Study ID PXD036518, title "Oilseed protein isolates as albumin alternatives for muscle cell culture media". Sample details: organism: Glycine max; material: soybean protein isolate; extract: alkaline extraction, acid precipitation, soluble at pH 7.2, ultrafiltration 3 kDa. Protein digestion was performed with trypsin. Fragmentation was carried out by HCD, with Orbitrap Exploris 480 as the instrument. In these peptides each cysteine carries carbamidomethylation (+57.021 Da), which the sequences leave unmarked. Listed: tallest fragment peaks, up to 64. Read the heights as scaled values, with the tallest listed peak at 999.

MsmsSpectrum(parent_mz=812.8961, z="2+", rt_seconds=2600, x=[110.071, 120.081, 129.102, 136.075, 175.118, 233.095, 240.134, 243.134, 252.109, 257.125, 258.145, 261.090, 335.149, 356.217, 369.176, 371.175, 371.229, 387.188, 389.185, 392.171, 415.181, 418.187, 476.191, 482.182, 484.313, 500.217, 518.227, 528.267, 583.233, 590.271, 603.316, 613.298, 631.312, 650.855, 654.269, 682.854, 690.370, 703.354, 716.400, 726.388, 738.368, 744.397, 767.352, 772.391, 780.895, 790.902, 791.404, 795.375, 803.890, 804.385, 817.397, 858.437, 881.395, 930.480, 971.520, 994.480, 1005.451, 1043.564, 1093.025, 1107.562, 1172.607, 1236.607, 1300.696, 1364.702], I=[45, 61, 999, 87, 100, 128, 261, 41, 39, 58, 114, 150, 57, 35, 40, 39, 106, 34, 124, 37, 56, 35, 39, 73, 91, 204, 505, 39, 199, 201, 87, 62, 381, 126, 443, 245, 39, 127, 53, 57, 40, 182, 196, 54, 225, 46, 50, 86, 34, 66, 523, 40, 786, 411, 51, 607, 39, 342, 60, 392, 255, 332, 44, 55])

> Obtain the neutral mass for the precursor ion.
Using (m/z − 1.00728) × 2, the mass is 1623.778 Da.

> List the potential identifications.
1. MEKELINLATM[Oxidation]CR 99%

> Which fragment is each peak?
y7 = 881.395, y8 = 994.480, y7-CH4SO = 817.397, b4 = 518.227, y5 = 654.269, y8-CH4SO = 930.480, y9 = 1107.562, b5 = 631.312, y9-CH4SO = 1043.564, y10 = 1236.607, internal-EK-H2O = 240.134, y10-CH4SO = 1172.607, y11++ = 682.854, prec-CH4SO++ = 780.895, b4-H2O = 500.217, y5-CH4SO = 590.271, y4 = 583.233, y6 = 767.352, b6 = 744.397, b2 = 261.090, a2 = 233.095, y6-CH4SO = 703.354, y11-CH4SO++ = 650.855, b3 = 389.185, internal-EK = 258.145, internal-KEL = 371.229, y1 = 175.118, internal-KELI = 484.313, a5 = 603.316, y3 = 482.182, prec-NH3++ = 804.385, b5-H2O = 613.298, y2 = 335.149, b6-H2O = 726.388, y11 = 1364.702, a6 = 716.400, b8 = 971.520, y11-CH4SO = 1300.696, internal-EL = 243.134, y12-H2O++ = 738.368, internal-EKE-H2O = 369.176, b7 = 858.437, b3-H2O = 371.175, internal-ELI = 356.217, y3-CH4SO = 418.187, internal-EKE = 387.188, prec-H2O++ = 803.890

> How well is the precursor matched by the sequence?
Computed m/z 812.8964, giving -0.4 ppm error.

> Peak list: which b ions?
b2, b3, b4, b5, b6, b7 and b8.

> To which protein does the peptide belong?
2S seed storage albumin protein (P19594, Glycine max), residues 133 to 145 (other genes whose proteins hold it: 1).